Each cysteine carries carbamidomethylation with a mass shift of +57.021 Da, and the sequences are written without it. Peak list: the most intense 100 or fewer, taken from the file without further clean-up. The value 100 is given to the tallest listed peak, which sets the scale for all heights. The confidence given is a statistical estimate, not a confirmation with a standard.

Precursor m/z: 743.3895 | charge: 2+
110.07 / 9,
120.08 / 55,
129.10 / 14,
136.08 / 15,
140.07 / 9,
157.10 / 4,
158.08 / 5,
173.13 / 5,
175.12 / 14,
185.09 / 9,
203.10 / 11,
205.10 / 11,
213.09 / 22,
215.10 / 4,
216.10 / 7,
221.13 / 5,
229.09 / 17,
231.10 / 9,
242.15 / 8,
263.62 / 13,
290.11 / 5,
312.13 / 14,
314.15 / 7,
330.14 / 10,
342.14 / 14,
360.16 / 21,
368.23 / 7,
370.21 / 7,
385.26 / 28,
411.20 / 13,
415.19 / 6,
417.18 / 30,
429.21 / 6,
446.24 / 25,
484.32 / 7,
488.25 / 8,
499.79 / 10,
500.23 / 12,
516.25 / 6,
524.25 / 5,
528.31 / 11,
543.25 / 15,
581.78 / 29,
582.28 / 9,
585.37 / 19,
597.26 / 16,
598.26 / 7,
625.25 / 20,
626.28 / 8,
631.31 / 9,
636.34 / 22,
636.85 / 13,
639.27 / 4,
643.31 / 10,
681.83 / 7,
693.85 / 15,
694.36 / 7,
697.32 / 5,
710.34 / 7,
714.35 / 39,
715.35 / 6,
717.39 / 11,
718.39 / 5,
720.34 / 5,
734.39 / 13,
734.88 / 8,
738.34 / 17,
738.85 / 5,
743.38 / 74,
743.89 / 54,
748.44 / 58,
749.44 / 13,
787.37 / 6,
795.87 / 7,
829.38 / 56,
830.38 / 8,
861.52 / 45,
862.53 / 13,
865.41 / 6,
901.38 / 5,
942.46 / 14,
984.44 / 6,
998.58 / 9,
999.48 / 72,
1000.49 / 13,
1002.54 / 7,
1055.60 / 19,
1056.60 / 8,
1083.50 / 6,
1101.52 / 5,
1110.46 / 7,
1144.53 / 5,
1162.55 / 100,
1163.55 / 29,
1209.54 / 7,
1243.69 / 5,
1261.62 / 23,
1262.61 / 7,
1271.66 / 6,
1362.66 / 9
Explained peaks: 748.44: y6, 861.52: y7, 385.26: y3, 636.34: y11^2, 625.25: b6, 1055.60: y9, 585.37: y5, 738.34: b7, 597.26: a6, 693.85: y12^2, 136.08: Imm-Y, 175.12: y1, 636.85: y11^2 iso1, 749.44: y6 iso1, 862.53: y7 iso1, 734.39: prec-H2O^2, 528.31: y9^2, 499.79: y8^2, 998.58: y8, 110.07: Imm-H, 734.88: prec-H2O^2 iso1, 1056.60: y9 iso1, 484.32: y4, 368.23: y3-NH3, 694.36: y12^2 iso1, 1083.50: b10-H2O, 1271.66: y11, 984.44: b9-H2O, 1101.52: b10, 720.34: b7-H2O, 215.10: b2
Peptide candidates:
* VDSEGHLYTVPIR - 99%
Mass error: +1.4 ppm; Intensity explained: 29%; Bonds covered: 10 of 12; Protein match: Caveolin-1 (CAV1, Q03135); Residues whose order the peaks leave open: S3-E4, P11-I12

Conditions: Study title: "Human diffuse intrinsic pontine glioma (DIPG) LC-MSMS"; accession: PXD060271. organism=Homo sapiens. Digestion of the proteins employed trypsin. MS/MS on Q Exactive HF, fragmentation by HCD.